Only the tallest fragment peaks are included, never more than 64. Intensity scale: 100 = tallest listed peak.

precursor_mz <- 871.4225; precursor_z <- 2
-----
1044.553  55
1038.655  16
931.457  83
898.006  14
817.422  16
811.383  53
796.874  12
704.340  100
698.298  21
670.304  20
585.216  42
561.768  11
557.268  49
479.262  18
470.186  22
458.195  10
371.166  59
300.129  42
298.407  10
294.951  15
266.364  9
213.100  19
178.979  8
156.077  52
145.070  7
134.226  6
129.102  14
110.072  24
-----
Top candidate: [Gln->pyro-Glu]-QDKDDIINIFSVASGH (prob. 0.99)
Elemental formula: C76H116N20O27
Precursor mass error: -0.8 ppm
Cleavages seen: 11 of 15
From protein: UDP-glucose:glycoprotein glucosyltransferase 1 (UGGT1, Q9NYU2)
Species: Homo sapiens
Stretches of unproven order: Q1-D4, S11-V12
Interpreted peaks: immonium H at 110.072, y1 at 156.077, y2 at 213.100, y3 at 300.129, y4 at 371.166, b4 at 470.186, y6 at 557.268, b5 at 585.216, a6 at 670.304, b6 at 698.298, y7 at 704.340, b7 at 811.383, y8 at 817.422, y9 at 931.457, y10 at 1044.553

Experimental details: The material is from Homo sapiens. The technique used to fragment the peptides was HCD.